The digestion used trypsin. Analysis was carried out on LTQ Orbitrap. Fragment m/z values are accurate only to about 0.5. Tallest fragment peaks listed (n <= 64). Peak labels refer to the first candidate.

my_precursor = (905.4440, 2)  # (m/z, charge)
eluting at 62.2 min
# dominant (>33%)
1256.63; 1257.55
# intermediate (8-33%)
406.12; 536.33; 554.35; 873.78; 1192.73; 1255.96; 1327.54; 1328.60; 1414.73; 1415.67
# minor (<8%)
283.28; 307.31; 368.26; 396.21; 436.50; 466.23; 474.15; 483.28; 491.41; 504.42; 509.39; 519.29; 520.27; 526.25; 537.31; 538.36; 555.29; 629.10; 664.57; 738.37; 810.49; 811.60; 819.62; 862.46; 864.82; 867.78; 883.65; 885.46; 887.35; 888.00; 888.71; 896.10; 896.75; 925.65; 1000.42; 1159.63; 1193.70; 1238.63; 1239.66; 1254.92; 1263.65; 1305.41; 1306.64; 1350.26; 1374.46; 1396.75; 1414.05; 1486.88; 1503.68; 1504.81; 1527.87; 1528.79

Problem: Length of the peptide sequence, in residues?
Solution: Length: 17 residues.

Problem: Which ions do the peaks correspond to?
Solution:
- 307.31: y(3) +GPK[+6.0201]
- 810.49: y(7)
- 925.65: y(8) +D
- 1256.63: y(11) +PSM[+15.9949]
- 1327.54: y(12) +A
- 664.57: y(12)++
- 1414.73: y(13) +S
- 1527.87: y(14) +I
- 396.21: b(4)
- 483.28: b(5) +S
- 554.35: b(6) +A
- 738.37: b(8) +PS
- 885.46: b(9) +M[+15.9949]
- 1000.42: b(10) +D
- 1503.68: b(14)
- 1238.63: y(11)-H2O
- 1396.75: y(13)-H2O
- 466.23: b(5)-NH3
- 536.33: b(6)-H2O
- 368.26: a(4)
- 526.25: a(6)
- 555.29: b(6) isotope
- 811.60: y(7) isotope
- 1257.55: y(11) isotope
- 1328.60: y(12) isotope
- 1415.67: y(13) isotope
- 1504.81: b(14) isotope
- 1528.79: y(14) isotope

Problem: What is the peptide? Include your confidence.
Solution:
1. GPQISAPSM[+15.9949]DFNLEGPK[+6.0201] (prob. 98%)

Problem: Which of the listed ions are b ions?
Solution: b4, b5, b6, b8, b9, b10 and b14.

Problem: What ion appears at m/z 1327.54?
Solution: The identity of the m/z 1327.54 peak is y(12): the last 12 residues (APSMDFNLEGPK), charge 1+.